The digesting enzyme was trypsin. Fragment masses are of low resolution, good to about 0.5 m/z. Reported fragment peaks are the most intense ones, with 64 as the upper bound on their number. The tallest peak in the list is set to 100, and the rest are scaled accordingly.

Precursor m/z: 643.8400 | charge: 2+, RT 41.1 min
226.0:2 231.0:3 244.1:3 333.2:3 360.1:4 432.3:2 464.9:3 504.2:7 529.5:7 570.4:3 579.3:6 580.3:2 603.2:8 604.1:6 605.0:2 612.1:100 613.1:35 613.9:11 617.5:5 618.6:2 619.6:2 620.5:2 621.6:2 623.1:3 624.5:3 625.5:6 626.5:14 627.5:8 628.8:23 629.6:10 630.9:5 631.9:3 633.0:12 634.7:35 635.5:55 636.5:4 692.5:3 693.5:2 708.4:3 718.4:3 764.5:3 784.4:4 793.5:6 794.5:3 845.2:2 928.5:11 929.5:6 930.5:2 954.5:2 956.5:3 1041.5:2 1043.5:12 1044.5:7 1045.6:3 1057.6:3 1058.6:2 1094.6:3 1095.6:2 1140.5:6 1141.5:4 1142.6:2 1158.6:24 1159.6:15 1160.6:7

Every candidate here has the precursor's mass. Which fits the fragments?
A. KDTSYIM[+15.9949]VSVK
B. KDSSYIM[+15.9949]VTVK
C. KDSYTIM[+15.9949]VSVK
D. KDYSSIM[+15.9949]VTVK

C, namely KDSYTIM[+15.9949]VSVK.

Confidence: high, 99%
Annotated peaks:
m/z 244.1: b2+
m/z 333.2: y3+
m/z 432.3: y4+
m/z 579.3: y5+
m/z 580.3: y5+ isotope
m/z 634.7: prec-H2O++
m/z 692.5: y6+
m/z 708.4: b6+
m/z 793.5: y7+
m/z 794.5: y7+ isotope
m/z 954.5: b8+
m/z 956.5: y8+
m/z 1041.5: b9+
m/z 1043.5: y9+
m/z 1044.5: y9+ isotope
m/z 1158.6: y10+
m/z 1159.6: y10+ isotope